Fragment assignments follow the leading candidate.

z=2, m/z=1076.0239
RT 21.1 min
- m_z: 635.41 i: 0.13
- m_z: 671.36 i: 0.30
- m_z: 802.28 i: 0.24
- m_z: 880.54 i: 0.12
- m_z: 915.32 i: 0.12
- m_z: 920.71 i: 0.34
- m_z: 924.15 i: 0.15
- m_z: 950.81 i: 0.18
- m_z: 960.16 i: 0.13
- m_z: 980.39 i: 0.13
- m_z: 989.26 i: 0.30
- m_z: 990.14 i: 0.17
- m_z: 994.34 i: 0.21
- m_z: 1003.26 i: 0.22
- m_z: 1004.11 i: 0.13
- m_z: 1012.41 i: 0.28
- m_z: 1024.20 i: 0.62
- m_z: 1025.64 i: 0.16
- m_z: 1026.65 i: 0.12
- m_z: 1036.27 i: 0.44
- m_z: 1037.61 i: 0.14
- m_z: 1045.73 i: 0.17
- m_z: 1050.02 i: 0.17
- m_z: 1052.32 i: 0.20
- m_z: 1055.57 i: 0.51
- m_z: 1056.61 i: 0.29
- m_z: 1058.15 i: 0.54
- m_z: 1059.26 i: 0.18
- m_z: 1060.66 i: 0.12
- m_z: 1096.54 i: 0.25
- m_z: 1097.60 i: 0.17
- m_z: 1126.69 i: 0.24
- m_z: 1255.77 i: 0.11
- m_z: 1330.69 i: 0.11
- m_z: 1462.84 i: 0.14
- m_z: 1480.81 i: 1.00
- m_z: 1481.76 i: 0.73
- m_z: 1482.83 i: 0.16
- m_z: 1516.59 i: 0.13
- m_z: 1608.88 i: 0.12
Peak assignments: 635.41 -> y7, 1055.57 -> y11, 1126.69 -> y12, 1255.77 -> y13, 1480.81 -> y15, 1608.88 -> y16, 920.71 -> y19²⁺, 989.26 -> y20²⁺, 671.36 -> b7, 1025.64 -> b10, 1096.54 -> b11, 1330.69 -> b13, 880.54 -> b18²⁺, 924.15 -> b19²⁺, 1003.26 -> b21²⁺, 1037.61 -> y11-H2O, 1462.84 -> y15-H2O, 1026.65 -> b10 isotope, 1056.61 -> y11 isotope, 1097.60 -> b11 isotope, 1481.76 -> y15 isotope
Call: SSHGSSKPQEAPHSVTAASASK, probability 99%
Modified residues: none | Calculated monoisotopic mass: 2150.0352 Da | Precursor error: -0.9 ppm | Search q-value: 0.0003 | Protein match: Neurobeachin (Nbea, Q9EPN1) | Location: 1487-1508 | Organism: Mus musculus | Observed mass: 2150.033 Da | Order taken from the database: G4-S6, P8-Q9, P12-H13, S14-V15, T16-A18, A20-S21

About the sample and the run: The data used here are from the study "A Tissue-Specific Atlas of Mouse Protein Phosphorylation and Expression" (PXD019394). Species of origin: Mus musculus. The sample: run type: fraction series; material: brain; extract: whole proteome, in-gel tryptic digest; fraction: 1. Cleaved with trypsin. Fragmentation: CID; instrument: LTQ Orbitrap. Fragment masses are of low resolution, good to about 0.5 m/z.